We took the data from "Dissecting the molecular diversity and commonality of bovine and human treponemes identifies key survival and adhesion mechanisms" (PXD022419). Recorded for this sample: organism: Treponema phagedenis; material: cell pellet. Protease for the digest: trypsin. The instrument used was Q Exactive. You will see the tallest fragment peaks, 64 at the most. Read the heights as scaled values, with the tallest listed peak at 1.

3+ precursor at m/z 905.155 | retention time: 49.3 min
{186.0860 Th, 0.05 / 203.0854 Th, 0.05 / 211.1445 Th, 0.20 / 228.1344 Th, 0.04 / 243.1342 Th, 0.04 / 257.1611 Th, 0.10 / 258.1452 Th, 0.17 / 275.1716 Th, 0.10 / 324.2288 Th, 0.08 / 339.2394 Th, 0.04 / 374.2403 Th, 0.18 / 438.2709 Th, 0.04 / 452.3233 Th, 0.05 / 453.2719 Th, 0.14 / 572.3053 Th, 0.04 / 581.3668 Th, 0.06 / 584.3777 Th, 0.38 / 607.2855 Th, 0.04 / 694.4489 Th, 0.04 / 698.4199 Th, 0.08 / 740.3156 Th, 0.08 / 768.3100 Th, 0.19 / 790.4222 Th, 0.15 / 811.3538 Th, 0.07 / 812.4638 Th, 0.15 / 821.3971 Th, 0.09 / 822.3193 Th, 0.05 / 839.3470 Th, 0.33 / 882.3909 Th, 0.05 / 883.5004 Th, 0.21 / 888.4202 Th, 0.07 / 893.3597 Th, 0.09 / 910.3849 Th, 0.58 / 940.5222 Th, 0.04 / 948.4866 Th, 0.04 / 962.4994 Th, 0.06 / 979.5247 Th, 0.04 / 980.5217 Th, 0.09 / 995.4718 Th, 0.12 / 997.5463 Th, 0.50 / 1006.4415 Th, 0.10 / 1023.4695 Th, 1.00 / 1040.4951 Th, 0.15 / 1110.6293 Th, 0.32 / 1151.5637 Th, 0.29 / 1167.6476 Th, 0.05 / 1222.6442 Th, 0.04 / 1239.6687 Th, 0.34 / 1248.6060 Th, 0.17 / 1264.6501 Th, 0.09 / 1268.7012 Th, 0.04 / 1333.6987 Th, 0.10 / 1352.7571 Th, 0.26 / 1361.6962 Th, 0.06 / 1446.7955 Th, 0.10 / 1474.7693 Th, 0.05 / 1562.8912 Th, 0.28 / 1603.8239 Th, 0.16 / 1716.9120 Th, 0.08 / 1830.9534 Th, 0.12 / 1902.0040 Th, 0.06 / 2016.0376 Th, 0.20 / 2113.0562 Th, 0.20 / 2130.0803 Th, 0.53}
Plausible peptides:
* AMGQENHAAIKPILEINANNPIVQK (near certain, 99%)
Modifications: none | Theoretical neutral mass: 2712.4381 Da | Cleavages seen: 17 of 24 | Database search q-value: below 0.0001 | Source protein: Chaperone protein HtpG (htpG, A0AAE6M825) | Neutral mass: 2712.443 Da | Residues the ladder does not order: A1-M2, G3-H7, P21-I22, Q24-K25
Ions assigned:
b(10)	1023.4695
b(9)	910.3849
b(20)	2130.0803
y(9)	997.5463
y(5)	584.3777
y(11)	1239.6687
b(8)	839.3470
y(10)	1110.6293
b(11)	1151.5637
y(14)	1562.8912
y(12)	1352.7571
y(8)	883.5004
int(PI)	211.1445
b(20)-NH3	2113.0562
b(19)	2016.0376
b(7)	768.3100
y(3)	374.2403
y(2)-NH3	258.1452
b(12)	1248.6060
b(15)	1603.8239
y(7)	812.4638
int(PILE)	453.2719
b(17)	1830.9534
a(10)	995.4718
y(2)-H2O	257.1611
a(13)	1333.6987
y(2)	275.1716
b(10)-NH3	1006.4415
y(9)-NH3	980.5217
b(9)-NH3	893.3597
y(6)	698.4199
int(PIL)	324.2288
b(16)	1716.9120
a(7)	740.3156
a(8)	811.3538
b(18)	1902.0040
b(13)	1361.6962
b(2)	203.0854
a(9)	882.3909
int(IKPI)	452.3233
b(8)-NH3	822.3193
int(GQ)	186.0860
y(11)-NH3	1222.6442
int(IN)	228.1344
int(LE)	243.1342
int(IKP)	339.2394
int(PIVQ)	438.2709